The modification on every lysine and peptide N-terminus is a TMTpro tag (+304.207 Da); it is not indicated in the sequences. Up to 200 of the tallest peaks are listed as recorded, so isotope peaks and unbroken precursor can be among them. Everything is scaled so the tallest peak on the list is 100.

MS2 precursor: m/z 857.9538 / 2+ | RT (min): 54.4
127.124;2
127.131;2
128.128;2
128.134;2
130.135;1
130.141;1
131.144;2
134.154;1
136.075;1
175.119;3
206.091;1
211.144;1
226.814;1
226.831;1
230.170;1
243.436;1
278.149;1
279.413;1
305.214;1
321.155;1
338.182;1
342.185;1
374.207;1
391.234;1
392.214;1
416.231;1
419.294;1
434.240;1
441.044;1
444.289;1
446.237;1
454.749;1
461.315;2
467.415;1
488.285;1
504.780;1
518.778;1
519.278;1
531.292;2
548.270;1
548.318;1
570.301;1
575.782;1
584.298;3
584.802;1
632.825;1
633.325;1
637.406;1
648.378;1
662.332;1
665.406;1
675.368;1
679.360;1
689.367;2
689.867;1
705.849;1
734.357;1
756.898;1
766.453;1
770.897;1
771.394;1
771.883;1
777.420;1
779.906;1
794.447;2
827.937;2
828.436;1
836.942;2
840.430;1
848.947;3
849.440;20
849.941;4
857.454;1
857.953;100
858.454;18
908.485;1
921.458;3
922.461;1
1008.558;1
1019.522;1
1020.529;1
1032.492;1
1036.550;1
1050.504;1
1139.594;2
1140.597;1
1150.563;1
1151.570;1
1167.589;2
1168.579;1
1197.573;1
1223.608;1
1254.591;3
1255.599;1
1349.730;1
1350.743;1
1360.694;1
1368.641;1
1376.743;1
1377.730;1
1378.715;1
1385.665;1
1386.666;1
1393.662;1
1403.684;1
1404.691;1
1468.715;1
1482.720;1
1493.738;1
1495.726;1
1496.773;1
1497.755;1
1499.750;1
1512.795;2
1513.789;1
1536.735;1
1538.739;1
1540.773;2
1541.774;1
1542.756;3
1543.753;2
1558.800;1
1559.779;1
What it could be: {"RGFEGGQMPLYR": "99%"}
Mods: only the fixed ones | Calculated monoisotopic mass: 1713.8945 Da | Error: -0.9 ppm | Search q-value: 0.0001 | Residues the ladder does not order: none
Fragment annotation: 175.119 is y1, 338.182 is y2, 548.318 is y4, 679.360 is y5, 921.458 is y8, 1050.504 is y9, 1197.573 is y10, 1254.591 is y11, 461.315 is b1, 665.406 is b3, 794.447 is b4, 908.485 is b6, 454.749 is b6 2+, 1036.550 is b7, 518.778 is b7 2+, 1167.589 is b8, 584.298 is b8 2+, 632.825 is b9 2+, 1377.730 is b10, 689.367 is b10 2+, 770.897 is b11 2+, 321.155 is y2-NH3, 434.240 is y3-NH3, 531.292 is y4-NH3, 662.332 is y5-NH3, 1032.492 is y9-H2O, 648.378 is b3-NH3, 777.420 is b4-NH3, 446.237 is b6-NH3 2+, 1019.522 is b7-NH3, 1150.563 is b8-NH3, 575.782 is b8-NH3 2+, 1360.694 is b10-NH3, 637.406 is a3, 766.453 is a4, 1008.558 is a7, 1139.594 is a8, 1349.730 is a10, 848.947 is precursor-H2O 2+, 849.440 is precursor-NH3 2+, 857.953 is precursor 2+, 211.144 is int(PL), 342.185 is int(MPL), 374.207 is int(PLY), 136.075 is imm. Y, 305.214 is intact tag, 127.124 is reporter, 127.131 is reporter, 128.128 is reporter, 128.134 is reporter, 130.135 is reporter, 130.141 is reporter, 131.144 is reporter, 134.154 is reporter, 519.278 is b7 2+ isotope, 584.802 is b8 2+ isotope, 633.325 is b9 2+ isotope, 689.867 is b10 2+ isotope, 771.394 is b11 2+ isotope, 849.941 is precursor-NH3 2+ isotope, 858.454 is precursor 2+ isotope, 922.461 is y8 isotope, 1020.529 is b7-NH3 isotope, 1140.597 is a8 isotope, 1151.570 is b8-NH3 isotope, 1255.599 is y11 isotope, 1350.743 is a10 isotope

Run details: Peptides were produced with trypsin as the protease. The data come from Orbitrap Fusion Lumos.